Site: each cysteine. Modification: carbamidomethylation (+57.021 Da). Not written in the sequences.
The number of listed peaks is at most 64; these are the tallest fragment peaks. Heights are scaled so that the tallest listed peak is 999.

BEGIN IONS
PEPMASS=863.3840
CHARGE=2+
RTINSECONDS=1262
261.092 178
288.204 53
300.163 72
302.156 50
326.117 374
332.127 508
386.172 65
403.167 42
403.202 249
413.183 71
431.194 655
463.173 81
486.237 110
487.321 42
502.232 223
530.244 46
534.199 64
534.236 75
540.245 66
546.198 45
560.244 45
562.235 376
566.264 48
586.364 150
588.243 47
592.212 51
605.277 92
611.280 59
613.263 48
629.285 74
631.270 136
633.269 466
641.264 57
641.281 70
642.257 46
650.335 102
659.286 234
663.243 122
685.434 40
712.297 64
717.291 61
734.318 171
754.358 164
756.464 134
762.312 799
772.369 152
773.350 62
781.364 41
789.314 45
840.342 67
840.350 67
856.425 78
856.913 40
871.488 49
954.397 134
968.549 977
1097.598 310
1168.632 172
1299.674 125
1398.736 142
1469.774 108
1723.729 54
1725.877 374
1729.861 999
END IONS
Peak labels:
326.12	y2
641.26	y5
712.30	y6
840.35	y7
954.40	y8
659.29	b6
772.37	b7
641.28	b6-H2O
754.36	b7-H2O
Putative peptide: AEEIDTINQADSLCF
Confidence: probable
PTMs: only the fixed ones | Mass error: -1.7 ppm | Backbone bonds with an ion: 6 of 14 | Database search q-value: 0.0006 | Source protein: Chaperone protein DnaK (dnaK, B2UKV6) | Protein positions: 527-541 | Cleavage: one end was not made by the enzyme | Stretches of unproven order: A1-T6, D11-L13, C14-F15

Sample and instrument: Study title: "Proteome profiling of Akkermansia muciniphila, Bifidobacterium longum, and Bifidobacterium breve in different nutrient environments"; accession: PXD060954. The sample was sourced from Akkermansia muciniphila ATCC BAA-835. Experimental condition: strain: ATCC BAA-835; treatment: monoculture; medium: BHI base medium; material: cell pellet; time: 24 h. Proteolysis: trypsin. Mass spectrometer: timsTOF Pro.